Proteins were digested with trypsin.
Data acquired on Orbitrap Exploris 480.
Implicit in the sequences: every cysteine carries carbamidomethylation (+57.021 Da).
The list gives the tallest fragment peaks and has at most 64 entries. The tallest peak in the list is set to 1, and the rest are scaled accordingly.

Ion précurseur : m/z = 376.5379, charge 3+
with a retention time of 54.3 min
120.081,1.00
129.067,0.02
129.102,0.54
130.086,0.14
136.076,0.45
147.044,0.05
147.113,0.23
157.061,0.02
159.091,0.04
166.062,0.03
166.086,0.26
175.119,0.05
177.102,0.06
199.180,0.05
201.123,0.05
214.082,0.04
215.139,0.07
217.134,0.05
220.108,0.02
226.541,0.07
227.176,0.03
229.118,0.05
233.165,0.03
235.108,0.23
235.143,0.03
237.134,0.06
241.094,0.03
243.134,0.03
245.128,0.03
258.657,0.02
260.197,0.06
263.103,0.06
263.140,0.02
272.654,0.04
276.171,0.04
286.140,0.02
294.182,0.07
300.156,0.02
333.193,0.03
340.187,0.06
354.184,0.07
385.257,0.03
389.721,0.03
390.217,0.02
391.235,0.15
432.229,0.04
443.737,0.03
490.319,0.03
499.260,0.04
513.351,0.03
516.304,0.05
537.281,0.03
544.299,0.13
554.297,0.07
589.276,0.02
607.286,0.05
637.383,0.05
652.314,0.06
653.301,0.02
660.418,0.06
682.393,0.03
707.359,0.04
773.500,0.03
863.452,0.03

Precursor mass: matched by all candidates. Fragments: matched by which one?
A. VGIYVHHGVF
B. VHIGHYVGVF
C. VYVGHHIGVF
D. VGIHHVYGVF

B
The b and y ions that match come to 3 for A, 8 for B, 4 for C and 5 for D.

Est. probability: 0.95
Ion assignments: 120.081 (Imm-F); 136.076 (Imm-Y); 166.086 (y1); 237.134 (b2); 272.654 (b5++); 354.184 (b6++); 432.229 (b8++); 516.304 (a5); 544.299 (b5); 707.359 (b6); 863.452 (b8)